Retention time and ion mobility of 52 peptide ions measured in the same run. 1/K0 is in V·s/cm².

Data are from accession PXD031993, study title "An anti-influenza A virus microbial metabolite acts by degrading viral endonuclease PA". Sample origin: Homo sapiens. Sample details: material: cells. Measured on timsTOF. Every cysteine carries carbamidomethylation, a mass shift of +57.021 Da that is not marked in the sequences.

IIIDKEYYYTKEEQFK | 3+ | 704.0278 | 38.8 min | 0.971
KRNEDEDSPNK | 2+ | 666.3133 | 1.5 min | 0.911
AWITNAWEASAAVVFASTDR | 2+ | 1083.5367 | 88.3 min | 1.237
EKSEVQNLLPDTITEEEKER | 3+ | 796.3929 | 45.3 min | 1.007
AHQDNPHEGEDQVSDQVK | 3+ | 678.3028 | 8.0 min | 0.867
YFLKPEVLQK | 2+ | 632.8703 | 39.8 min | 0.985
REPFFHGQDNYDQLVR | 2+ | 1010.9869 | 38.8 min | 1.168
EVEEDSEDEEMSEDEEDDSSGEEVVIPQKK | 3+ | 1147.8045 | 34.2 min | 1.074
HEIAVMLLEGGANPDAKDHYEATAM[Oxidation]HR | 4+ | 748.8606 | 40.2 min | 1.021
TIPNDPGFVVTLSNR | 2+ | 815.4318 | 59.3 min | 1.063
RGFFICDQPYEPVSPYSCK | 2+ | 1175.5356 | 56.3 min | 1.269
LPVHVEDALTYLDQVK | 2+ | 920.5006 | 71.8 min | 1.158
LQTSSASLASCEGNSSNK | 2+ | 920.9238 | 16.1 min | 1.118
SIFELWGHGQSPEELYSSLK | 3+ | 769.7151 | 78.3 min | 0.929
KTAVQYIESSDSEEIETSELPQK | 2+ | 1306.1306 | 46.2 min | 1.329
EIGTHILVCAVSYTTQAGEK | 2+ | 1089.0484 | 58.6 min | 1.247
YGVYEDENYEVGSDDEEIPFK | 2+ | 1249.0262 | 60.7 min | 1.287
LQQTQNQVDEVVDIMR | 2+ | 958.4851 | 60.1 min | 1.147
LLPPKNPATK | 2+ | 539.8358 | 13.8 min | 0.908
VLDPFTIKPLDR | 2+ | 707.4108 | 60.6 min | 1.037
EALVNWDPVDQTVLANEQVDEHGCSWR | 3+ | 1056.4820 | 72.5 min | 1.052
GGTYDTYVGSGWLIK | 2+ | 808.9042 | 65.6 min | 1.072
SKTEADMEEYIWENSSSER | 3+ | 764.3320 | 48.2 min | 0.912
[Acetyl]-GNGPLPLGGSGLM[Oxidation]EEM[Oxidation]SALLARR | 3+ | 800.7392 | 53.6 min | 1.024
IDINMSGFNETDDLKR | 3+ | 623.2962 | 50.3 min | 0.882
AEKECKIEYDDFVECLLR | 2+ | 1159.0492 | 67.7 min | 1.277
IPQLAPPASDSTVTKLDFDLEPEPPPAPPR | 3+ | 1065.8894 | 73.6 min | 1.129
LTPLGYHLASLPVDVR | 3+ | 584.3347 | 64.8 min | 0.910
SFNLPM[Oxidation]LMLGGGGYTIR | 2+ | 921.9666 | 82.6 min | 1.124
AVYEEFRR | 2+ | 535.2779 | 18.7 min | 0.883
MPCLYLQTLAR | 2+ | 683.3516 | 63.5 min | 0.979
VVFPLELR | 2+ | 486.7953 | 66.1 min | 0.846
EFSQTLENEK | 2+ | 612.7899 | 20.6 min | 0.928
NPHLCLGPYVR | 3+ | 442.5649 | 39.5 min | 0.775
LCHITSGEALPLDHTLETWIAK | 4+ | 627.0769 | 69.1 min | 0.920
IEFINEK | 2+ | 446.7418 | 40.2 min | 0.802
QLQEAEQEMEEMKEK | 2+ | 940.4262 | 31.5 min | 1.170
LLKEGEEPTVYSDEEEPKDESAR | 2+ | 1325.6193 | 24.7 min | 1.339
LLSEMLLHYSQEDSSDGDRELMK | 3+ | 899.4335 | 59.9 min | 1.109
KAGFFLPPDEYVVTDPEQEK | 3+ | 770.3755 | 61.9 min | 0.934
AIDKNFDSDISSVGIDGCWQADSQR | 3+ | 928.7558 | 56.6 min | 0.984
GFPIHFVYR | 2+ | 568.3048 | 51.5 min | 0.911
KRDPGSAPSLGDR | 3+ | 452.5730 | 8.0 min | 0.761
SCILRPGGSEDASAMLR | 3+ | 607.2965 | 38.7 min | 0.843
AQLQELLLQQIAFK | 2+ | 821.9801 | 82.5 min | 1.093
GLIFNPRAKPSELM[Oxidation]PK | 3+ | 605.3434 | 44.2 min | 0.896
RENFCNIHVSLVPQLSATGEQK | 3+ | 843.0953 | 52.7 min | 0.982
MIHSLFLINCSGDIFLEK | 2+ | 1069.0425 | 79.5 min | 1.244
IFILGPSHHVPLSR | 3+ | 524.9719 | 42.5 min | 0.854
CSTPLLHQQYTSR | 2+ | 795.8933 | 21.7 min | 1.054
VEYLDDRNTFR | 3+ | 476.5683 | 29.6 min | 0.790
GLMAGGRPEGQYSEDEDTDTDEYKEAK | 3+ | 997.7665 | 24.7 min | 1.083